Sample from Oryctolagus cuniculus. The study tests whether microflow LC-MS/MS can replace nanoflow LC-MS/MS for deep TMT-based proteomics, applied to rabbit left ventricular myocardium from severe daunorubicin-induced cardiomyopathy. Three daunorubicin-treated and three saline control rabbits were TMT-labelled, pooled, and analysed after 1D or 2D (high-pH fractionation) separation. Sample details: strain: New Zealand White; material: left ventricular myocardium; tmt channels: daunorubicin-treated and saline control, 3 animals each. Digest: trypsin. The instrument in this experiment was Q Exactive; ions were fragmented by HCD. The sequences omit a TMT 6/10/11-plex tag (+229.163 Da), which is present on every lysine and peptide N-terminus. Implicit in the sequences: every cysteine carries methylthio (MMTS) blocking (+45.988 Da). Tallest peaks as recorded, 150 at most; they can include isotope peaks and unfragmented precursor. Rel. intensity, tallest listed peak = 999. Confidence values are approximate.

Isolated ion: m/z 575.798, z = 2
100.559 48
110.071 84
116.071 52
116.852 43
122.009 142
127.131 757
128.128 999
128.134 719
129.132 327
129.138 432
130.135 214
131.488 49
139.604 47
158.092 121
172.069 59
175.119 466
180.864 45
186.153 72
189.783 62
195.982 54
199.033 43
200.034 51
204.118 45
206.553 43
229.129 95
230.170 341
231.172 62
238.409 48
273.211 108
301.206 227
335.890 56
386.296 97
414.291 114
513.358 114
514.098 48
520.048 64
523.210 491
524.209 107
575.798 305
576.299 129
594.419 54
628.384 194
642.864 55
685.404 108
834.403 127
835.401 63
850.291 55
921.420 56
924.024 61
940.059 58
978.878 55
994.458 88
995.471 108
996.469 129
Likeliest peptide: ALVDGCAAR
Match confidence: 0.99
Modifications: only the fixed ones
Bonds covered: 7 of 8
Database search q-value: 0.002
Protein: Alpha-1 type V collagen (COL5A1, Q8WN09)
Protein positions: 78-86
Taxon: Oryctolagus cuniculus
Measured neutral mass: 1149.581 Da
Marked peaks:
m/z 127.131: tag reporter
m/z 128.128: tag reporter
m/z 128.134: tag reporter
m/z 129.132: tag reporter
m/z 129.138: tag reporter
m/z 130.135: tag reporter
m/z 158.092: y1-NH3
m/z 175.119: y1
m/z 229.129: y2-NH3
m/z 230.170: intact tag
m/z 231.172: intact tag+i
m/z 273.211: a1
m/z 301.206: b1
m/z 386.296: a2
m/z 414.291: b2
m/z 513.358: b3
m/z 523.210: y5
m/z 524.209: y5+i
m/z 575.798: prec(2+)
m/z 576.299: prec(2+)+i
m/z 628.384: b4
m/z 685.404: b5
m/z 834.403: b6
m/z 835.401: b6+i